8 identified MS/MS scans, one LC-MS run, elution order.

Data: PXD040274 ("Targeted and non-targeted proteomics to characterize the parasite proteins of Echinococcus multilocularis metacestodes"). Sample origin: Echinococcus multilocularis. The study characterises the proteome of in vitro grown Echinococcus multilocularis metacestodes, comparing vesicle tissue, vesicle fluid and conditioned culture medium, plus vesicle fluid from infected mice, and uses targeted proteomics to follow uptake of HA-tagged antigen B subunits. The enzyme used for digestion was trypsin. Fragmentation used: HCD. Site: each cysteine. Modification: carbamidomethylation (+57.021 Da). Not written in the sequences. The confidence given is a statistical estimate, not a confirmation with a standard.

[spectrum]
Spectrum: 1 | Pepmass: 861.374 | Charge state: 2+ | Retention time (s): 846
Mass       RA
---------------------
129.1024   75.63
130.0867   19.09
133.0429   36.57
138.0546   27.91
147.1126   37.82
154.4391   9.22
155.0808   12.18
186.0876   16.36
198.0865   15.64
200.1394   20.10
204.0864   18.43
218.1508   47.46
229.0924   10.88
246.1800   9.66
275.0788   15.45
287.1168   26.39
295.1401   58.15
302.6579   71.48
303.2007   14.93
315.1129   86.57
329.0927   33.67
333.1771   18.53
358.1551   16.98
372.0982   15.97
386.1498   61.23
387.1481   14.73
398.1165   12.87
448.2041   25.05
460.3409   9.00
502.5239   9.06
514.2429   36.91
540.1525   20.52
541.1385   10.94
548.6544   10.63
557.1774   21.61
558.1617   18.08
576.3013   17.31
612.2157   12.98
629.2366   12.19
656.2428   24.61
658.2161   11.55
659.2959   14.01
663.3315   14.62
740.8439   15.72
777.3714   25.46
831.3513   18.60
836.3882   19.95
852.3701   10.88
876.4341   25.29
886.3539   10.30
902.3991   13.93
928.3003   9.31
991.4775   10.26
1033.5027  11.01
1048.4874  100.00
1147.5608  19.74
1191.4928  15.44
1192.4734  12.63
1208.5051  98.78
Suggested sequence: PGCAKPCDTCNGTGVK
Confidence: fairly high
Peak annotations:
ion	m/z
y1-H2O+	129.10
y1-NH3+	130.09
imm(C(cam))	133.04
y1+	147.11
b2+	155.08
y2+	246.18
a3+	287.12
y3+	303.20
b3+	315.11
a4+	358.16
b4+	386.15
b5+	514.24
y8+	836.39
prec-H2O++	852.37
b8+	886.35
y11-NH3+	1191.49
y11+	1208.51

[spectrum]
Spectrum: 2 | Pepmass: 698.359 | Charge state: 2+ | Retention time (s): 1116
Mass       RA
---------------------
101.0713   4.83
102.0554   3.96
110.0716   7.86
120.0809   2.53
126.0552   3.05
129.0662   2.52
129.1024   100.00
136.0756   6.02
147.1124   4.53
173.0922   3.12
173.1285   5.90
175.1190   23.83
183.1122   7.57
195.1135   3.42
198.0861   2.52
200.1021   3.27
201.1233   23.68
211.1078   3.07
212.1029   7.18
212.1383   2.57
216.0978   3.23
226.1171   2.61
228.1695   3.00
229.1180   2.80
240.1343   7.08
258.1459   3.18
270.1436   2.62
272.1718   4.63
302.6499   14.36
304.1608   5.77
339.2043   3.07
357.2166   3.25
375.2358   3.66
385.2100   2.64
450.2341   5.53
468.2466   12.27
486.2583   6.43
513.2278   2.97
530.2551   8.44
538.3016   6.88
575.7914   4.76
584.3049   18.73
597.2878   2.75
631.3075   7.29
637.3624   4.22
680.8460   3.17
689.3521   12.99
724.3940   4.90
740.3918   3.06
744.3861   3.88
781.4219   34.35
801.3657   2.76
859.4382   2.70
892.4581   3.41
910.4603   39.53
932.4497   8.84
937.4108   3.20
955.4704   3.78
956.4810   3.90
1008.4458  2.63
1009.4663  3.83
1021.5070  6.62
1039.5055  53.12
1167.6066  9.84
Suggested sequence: EVKEEGSVYTVR
Confidence: high
Peak annotations:
ion	m/z
a1+	102.06
imm(Y)	136.08
y1+	175.12
a2+	201.12
b2-H2O+	211.11
internal VK	228.17
b2+	229.12
internal KE-H2O	240.13
internal KE	258.15
b3-H2O+	339.20
b3+	357.22
y3+	375.24
b4-H2O+	468.25
b4+	486.26
y4+	538.30
y10-NH3++	575.79
y10++	584.30
b5-H2O+	597.29
y5+	637.36
prec-H2O++	689.35
y6+	724.39
y7+	781.42
y8-H2O+	892.46
y8+	910.46
y9-H2O+	1021.51
y9+	1039.51
y10+	1167.61

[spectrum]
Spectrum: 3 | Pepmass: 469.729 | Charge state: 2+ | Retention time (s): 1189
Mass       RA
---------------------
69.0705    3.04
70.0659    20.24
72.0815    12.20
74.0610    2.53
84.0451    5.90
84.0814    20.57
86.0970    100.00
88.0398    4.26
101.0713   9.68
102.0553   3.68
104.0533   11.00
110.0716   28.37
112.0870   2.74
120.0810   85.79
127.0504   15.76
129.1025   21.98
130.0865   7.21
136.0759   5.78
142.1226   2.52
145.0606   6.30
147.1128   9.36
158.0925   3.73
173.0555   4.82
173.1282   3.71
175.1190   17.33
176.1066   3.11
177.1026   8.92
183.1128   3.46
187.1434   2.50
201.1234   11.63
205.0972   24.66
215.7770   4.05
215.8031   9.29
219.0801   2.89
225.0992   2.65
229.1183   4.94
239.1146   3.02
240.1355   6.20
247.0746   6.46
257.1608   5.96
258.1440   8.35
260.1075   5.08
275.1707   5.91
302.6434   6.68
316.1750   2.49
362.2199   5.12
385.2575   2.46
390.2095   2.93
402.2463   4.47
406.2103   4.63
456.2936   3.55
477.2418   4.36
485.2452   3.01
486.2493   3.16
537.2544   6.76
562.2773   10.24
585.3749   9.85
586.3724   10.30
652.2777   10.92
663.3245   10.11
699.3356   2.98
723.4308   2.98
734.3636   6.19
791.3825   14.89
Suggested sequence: FGATCLNR
Confidence: high
Peak annotations:
ion	m/z
imm(T)	74.06
imm(L/I)	86.10
imm(R-NH3)	112.09
imm(F)	120.08
y1-NH3+	158.09
y1+	175.12
a2+	177.10
b2+	205.10
y3+	402.25
y4+	562.28
y5+	663.32
y6+	734.36
y7+	791.38

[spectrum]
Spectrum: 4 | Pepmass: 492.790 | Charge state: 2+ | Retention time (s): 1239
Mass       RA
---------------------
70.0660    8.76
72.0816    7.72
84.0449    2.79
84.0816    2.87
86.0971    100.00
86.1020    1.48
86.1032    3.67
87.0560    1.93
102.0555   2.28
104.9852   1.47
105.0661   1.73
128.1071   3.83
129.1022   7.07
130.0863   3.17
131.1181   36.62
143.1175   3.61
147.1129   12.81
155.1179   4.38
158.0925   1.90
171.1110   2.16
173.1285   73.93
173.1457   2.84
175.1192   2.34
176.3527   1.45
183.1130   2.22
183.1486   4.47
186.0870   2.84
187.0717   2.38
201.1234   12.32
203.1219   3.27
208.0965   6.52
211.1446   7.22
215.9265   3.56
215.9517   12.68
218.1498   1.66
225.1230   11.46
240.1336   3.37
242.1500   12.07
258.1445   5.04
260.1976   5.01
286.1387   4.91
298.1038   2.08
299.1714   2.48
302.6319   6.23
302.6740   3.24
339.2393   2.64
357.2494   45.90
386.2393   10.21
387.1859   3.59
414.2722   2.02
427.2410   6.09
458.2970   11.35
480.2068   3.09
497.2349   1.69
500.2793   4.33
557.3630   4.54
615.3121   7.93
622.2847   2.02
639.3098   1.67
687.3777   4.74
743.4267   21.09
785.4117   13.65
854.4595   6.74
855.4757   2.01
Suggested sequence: LQGEVTPLK
Confidence: high
Peak annotations:
ion	m/z
imm(P)	70.07
imm(V)	72.08
imm(E-H2O)	84.04
imm(K-NH3)	84.08
imm(L/I)	86.10
imm(E)	102.06
y1-H2O+	129.10
y1-NH3+	130.09
y1+	147.11
internal QG-CO	158.09
internal PL-CO	183.15
internal QG	186.09
internal GE	187.07
internal PL	211.14
b2-NH3+	225.12
b2+	242.15
y2+	260.20
internal GEV	286.14
b3+	299.17
y3-H2O+	339.24
y3+	357.25
internal GEVT	387.19
y8-H2O++	427.24
y4+	458.30
y5+	557.36
y7+	743.43
y8-NH3+	854.46
Apparently also in the isolation window: SIGIDNPAAK, charge 2, m/z 493.27; its peaks: b2+ 201.12, y2+ 218.15, b3+ 258.14, y4+ 386.24, y5+ 500.28, y6+ 615.31, y8+ 785.41

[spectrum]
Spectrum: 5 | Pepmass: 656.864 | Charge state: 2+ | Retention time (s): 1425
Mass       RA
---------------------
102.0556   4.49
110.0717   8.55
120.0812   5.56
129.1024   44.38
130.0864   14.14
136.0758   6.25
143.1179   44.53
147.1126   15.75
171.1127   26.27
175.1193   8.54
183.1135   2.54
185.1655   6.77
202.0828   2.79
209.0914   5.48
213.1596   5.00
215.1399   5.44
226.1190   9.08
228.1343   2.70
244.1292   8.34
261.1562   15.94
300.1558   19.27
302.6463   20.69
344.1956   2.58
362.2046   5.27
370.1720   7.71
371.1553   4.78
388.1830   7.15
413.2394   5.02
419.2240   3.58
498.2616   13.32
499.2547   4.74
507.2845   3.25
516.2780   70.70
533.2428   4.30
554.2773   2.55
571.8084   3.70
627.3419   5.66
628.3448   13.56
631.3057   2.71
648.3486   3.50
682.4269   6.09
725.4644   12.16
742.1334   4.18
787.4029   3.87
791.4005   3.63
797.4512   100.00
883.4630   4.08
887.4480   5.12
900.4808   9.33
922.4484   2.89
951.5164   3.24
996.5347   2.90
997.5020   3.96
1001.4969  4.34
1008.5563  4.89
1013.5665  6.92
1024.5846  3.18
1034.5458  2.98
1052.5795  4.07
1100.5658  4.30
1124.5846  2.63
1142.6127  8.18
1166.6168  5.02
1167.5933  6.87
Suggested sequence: GIEILRDPGTNK
Confidence: high
Peak annotations:
ion	m/z
imm(E)	102.06
y1-H2O+	129.10
y1-NH3+	130.09
a2+	143.12
y1+	147.11
b2+	171.11
y2-NH3+	244.13
y2+	261.16
b3+	300.16
y3-H2O+	344.20
y3+	362.20
internal PGTN	370.17
internal DPGT	371.16
b4+	413.24
y4+	419.22
y5-H2O+	498.26
y5-NH3+	499.25
y9++	507.28
y5+	516.28
y10++	571.81
y11++	628.34
y6+	631.31
prec-NH3++	648.35
b6+	682.43
y7+	787.40
b7+	797.45
y8-NH3+	883.46
y8+	900.48
b9+	951.52
y9-NH3+	996.53
y9+	1013.57
a10+	1024.58
b10-H2O+	1034.55
b10+	1052.58
y10+	1142.61
b11+	1166.62

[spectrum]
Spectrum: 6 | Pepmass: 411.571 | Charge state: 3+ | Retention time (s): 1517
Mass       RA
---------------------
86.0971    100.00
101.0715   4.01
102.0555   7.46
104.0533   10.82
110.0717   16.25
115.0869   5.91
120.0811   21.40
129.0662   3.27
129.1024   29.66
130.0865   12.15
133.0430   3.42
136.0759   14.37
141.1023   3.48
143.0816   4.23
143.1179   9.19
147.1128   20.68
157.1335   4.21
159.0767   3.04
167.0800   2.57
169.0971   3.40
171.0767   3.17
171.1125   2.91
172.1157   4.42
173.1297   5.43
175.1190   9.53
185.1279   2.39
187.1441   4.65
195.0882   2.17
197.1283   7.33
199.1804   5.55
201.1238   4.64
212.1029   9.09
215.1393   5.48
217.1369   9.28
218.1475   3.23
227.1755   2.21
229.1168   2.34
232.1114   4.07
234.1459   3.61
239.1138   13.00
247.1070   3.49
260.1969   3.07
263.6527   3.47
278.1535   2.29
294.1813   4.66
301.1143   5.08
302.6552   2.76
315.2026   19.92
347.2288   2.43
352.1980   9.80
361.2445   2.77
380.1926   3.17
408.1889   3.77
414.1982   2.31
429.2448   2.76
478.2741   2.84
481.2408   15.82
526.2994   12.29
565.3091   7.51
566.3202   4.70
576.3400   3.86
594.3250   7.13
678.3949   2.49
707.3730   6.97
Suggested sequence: THLEIIPNPAK
Confidence: high
Peak annotations:
ion	m/z
imm(L/I)	86.10
imm(E)	102.06
imm(H)	110.07
y1-H2O+	129.10
y1-NH3+	130.09
internal PA-CO	141.10
y1+	147.11
internal PA	169.10
internal II-CO	199.18
y2-NH3+	201.12
internal PN	212.10
y2+	218.15
internal II	227.18
b2+	239.11
y5++	263.65
y3+	315.20
b3+	352.20
internal HLE	380.19
y4+	429.24
b4+	481.24
y5+	526.30
b5+	594.33

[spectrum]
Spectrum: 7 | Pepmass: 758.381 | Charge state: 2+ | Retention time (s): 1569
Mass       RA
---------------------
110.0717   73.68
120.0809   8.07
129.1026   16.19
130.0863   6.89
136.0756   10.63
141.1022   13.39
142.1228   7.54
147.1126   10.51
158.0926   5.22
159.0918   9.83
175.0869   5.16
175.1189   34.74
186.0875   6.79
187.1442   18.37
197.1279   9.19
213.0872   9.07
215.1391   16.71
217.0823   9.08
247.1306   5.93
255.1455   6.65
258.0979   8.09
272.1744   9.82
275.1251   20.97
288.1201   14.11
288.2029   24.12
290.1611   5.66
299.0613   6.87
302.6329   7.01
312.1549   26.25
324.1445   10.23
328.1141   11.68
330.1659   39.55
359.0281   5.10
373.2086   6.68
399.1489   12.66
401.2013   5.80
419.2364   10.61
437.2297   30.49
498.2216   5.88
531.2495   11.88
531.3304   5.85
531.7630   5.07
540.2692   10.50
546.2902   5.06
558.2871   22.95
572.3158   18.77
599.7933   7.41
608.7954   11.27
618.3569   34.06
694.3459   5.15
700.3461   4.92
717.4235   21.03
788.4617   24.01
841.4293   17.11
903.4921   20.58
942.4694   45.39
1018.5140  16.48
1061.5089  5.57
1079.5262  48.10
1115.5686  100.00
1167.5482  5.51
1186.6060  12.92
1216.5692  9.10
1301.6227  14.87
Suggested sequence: ITDAPDDAVSGSVIR
Confidence: fairly high
Peak annotations:
ion	m/z
y1-NH3+	158.09
y1+	175.12
a2+	187.14
b2-H2O+	197.13
internal PD	213.09
b2+	215.14
internal TD	217.08
internal TDA	288.12
y2+	288.20
b3-H2O+	312.15
internal PDD	328.11
b3+	330.17
a4+	373.21
internal DAPD	399.15
b4+	401.20
internal PDDAV	498.22
y5+	531.33
y11++	558.29
y6+	618.36
y7+	717.42
y8+	788.46
y9+	903.49
y10+	1018.51
y11+	1115.57
y12+	1186.61
y13+	1301.62

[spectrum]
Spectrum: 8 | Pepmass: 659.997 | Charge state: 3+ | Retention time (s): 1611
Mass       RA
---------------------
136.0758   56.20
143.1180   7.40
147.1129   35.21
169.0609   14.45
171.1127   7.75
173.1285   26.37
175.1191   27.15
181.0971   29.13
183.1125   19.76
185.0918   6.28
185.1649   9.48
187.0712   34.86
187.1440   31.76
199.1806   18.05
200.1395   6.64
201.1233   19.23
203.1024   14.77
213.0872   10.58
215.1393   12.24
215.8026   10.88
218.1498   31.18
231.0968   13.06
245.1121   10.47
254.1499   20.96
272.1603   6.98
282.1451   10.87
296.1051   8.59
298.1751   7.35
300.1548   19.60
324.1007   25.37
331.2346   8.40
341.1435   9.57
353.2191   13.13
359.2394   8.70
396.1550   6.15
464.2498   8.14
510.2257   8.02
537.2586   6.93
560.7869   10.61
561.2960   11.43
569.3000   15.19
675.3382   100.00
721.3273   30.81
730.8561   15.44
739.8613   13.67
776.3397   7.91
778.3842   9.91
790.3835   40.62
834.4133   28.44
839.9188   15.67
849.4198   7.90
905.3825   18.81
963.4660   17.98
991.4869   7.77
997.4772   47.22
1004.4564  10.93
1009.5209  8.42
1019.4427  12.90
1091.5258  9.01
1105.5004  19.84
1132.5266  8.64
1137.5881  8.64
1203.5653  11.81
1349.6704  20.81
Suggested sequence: EGIVTEPDQYTREEIAK
Confidence: high
Peak annotations:
ion	m/z
imm(Y)	136.08
internal GI-CO	143.12
y1+	147.11
b2-H2O+	169.06
internal GI	171.11
internal PD-CO	185.09
b2+	187.07
y2-H2O+	200.14
y2-NH3+	201.12
internal TE-CO	203.10
internal PD	213.09
y2+	218.15
internal TE	231.10
a3+	272.16
b3-H2O+	282.15
b3+	300.15
y3+	331.23
internal PDQ	341.14
y9-NH3++	560.79
y9++	569.30
y11++	675.34
y12-H2O++	730.86
y12++	739.86
y13++	790.38
y14++	839.92
b10+	1132.53
y9+	1137.59
y11+	1349.67
Apparently also in the isolation window: YCYICSDIAR, charge 2, m/z 660.79; its peaks: y1+ 175.12, b2+ 324.10, y3+ 359.24, y5+ 561.30, y6+ 721.33, y7+ 834.41, y8+ 997.48